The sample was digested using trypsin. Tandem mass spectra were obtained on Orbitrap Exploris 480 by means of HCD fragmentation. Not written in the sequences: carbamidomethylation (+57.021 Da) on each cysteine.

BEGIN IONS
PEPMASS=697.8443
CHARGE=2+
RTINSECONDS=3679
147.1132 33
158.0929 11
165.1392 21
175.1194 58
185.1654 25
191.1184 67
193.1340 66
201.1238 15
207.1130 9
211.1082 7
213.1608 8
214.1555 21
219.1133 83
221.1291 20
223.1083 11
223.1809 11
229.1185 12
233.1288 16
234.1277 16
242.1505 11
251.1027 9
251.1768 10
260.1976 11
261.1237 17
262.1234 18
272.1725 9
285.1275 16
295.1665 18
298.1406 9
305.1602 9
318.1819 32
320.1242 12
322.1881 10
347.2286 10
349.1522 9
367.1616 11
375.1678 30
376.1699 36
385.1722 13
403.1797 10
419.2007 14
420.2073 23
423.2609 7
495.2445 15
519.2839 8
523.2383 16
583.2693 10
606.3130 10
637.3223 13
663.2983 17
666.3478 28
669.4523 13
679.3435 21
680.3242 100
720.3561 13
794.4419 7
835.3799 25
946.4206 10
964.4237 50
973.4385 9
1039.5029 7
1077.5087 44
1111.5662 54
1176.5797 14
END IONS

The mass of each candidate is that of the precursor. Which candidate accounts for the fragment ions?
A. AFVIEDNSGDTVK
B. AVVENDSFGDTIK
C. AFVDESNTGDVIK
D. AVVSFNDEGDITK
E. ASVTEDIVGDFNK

A, i.e. AFVIEDNSGDTVK.

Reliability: high, 99%
Peaks accounted for: y1 at 147.1132, y3 at 347.2286, y5 at 519.2839, y6 at 606.3130, y7 at 720.3561, y8 at 835.3799, y9 at 964.4237, y10 at 1077.5087, y11 at 1176.5797, b2 at 219.1133, b3 at 318.1819, y9-H2O at 946.4206, a2 at 191.1184